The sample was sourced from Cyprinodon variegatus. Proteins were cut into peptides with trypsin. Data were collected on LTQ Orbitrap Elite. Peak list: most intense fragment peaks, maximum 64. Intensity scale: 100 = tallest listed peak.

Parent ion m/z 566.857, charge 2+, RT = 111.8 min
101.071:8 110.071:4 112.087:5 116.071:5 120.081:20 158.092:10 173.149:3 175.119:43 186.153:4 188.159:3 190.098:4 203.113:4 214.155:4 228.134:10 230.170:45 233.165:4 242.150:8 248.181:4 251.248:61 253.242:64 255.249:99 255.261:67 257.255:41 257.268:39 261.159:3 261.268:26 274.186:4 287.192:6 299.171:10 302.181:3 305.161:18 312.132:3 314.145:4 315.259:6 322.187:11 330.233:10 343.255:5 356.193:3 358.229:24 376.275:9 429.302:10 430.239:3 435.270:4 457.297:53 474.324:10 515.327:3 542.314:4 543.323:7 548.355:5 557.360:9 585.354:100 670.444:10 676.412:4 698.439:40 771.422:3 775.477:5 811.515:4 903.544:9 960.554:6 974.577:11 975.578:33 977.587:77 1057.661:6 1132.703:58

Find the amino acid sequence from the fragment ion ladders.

For precursor m/z 566.857 and charge 2+: neutral mass 1131.699 Da.

y ions read from the C-terminal end; the starting point is water plus a proton (19.018):
y1 175.119: +156.101 = R
y2 322.187: +147.068 = F
y3 435.270: +113.083 = L/I
y4 548.355: +113.085 = L/I
y5 676.412: +128.057 = Q
y6 775.477: +99.065 = V
From the end of the y ladder to the whole peptide (MH+): 357.23 = a gap, perhaps Q, or A + G, after taking off the terminal +229.16

The b series goes from the N-terminus, and its starting value is a proton (1.007):
b1 287.192: +286.185 = G with the terminal +229.16
b2 358.229: +71.037 = A
b3 457.297: +99.068 = V
b4 585.354: +128.057 = Q
b5 698.439: +113.085 = L/I
b6 811.515: +113.076 = L/I
From: last b ion; to: whole peptide (MH+ - H2O); difference: 303.18 = a gap, perhaps F + R

With a calculated mass of 1131.697 Da, [TMT6plex]-GAVQIIFR is the matched peptide. Telling L from I takes more than these masses.

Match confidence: 99%
Labelled peaks: y(1) 175.119 | y(2) 322.187 | y(3) 435.270 | y(4) 548.355 | y(5) 676.412 | y(6) 775.477 | b(1) 287.192 | b(2) 358.229 | b(3) 457.297 | b(4) 585.354 | b(5) 698.439 | b(6) 811.515 | y(1)-NH3 158.092 | y(2)-NH3 305.161 | a(2) 330.233 | a(3) 429.302 | a(4) 557.360 | a(5) 670.444 | precursor 1132.703 | int AVQ 299.171 | immonium Q 101.071 | immonium R-NH3 112.087 | immonium F 120.081 | intact tag 230.170